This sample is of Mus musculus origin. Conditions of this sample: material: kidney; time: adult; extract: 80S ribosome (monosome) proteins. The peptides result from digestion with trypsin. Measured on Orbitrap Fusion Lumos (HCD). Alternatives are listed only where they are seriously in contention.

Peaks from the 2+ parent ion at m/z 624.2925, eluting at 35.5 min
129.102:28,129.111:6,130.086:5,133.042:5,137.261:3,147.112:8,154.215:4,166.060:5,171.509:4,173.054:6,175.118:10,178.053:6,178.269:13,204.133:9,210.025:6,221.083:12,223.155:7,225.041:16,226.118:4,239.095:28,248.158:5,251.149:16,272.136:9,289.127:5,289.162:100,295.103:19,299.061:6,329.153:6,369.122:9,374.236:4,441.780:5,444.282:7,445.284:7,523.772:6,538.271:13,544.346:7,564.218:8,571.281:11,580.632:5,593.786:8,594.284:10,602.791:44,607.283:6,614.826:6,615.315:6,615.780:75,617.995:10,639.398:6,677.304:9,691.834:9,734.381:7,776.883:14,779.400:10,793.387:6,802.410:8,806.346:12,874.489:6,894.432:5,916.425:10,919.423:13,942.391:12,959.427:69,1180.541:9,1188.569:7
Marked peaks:
y1 +R	175.118
y2 +N	289.162
y4 +C(cam)D	564.218
y5 +L	677.304
y6 +E	806.346
y7 +L	919.423
y8++ +R	538.271
b1 +(carb)-E	173.054
b2 +R	329.153
b4 +LE	571.281
b7 +LC(cam)D	959.427
y2-NH3	272.136
b7-NH3	942.391
prec-NH3++	615.780
immonium C(cam)	133.042
Candidates:
1) (carb)-ERLELC(cam)DNR, 70%